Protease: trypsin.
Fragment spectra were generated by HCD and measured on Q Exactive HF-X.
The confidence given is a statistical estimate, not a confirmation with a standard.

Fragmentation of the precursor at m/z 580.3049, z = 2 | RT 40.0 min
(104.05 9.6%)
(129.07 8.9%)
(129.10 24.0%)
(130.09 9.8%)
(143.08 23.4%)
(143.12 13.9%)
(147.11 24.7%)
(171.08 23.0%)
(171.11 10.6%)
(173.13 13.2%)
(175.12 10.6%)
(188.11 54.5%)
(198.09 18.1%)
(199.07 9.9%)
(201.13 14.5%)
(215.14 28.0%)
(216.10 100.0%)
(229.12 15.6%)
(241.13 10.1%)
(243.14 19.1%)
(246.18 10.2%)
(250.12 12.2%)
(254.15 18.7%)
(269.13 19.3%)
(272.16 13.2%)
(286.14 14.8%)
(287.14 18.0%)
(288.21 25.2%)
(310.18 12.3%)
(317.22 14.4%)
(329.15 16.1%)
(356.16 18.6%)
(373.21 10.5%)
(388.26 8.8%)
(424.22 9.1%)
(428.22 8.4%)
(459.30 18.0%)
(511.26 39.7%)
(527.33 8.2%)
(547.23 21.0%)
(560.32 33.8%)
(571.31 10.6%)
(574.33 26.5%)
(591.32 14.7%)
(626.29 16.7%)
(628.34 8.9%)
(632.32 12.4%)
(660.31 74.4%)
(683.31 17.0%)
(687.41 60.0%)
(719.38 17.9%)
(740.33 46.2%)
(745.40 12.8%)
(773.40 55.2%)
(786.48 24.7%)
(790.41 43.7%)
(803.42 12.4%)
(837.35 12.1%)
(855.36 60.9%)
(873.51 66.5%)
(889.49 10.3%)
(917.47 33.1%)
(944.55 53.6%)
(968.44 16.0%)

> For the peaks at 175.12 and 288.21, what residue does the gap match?
The gap equals 113.09 and corresponds to leucine or isoleucine (L/I), which has a residue mass of 113.08.

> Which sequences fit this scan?
1. LENGWGSQIR [0.98]

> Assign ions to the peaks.
175.12: y1+, 288.21: y2+, 560.32: y5+, 803.42: y7+, 917.47: y8+, 243.14: b2+, 215.14: a2+
Looks chimeric with: NTASVIDAAAVK, charge 2, m/z 580.33; its peaks: 147.11: y1+, 216.10: b2+, 246.18: y2+, 287.14: b3+, 317.22: y3+, 388.26: y4+, 459.30: y5+, 574.33: y6+, 687.41: y7+, 786.48: y8+, 873.51: y9+, 944.55: y10+